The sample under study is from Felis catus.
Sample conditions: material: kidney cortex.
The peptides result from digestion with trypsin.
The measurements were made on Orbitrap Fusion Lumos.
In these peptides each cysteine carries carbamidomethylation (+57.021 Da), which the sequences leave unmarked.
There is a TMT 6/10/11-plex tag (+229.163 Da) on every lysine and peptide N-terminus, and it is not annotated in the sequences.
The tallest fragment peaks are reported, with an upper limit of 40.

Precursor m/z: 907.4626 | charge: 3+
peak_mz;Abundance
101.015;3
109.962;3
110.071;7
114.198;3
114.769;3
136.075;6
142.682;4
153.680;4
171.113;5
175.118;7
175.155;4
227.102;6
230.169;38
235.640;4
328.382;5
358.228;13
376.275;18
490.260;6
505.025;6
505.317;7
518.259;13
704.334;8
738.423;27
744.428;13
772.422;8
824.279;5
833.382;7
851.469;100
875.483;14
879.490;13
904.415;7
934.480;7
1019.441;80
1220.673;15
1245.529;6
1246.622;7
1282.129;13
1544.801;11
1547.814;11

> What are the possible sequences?
QCWEADPEVRPTFAGIEEK
Estimated confidence: 99%

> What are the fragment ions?
y13++ at 851.47; b6 at 1019.44; intact tag at 230.17; y11++ at 738.42; y1 at 376.28; y9 at 1220.67; b1 at 358.23; b2 at 518.26; b3 at 704.33; b4 at 833.38; y2 at 505.32; b5 at 904.42; int PE at 227.10; a2 at 490.26; b8 at 1245.53; int GI at 171.11

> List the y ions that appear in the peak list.
y1, y2, y9, y11 and y13.

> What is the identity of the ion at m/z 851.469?
Ion: y13++. m/z: 851.469. Corresponds to the last 13 residues (PEVRPTFAGIEEK), charge 2+.

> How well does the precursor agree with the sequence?
The error is -0.8 ppm, given a calculated m/z of 907.4633.

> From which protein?
Receptor interacting serine/threonine kinase 1 (RIPK1, A0ABI7ZQ56), residues 267 to 285.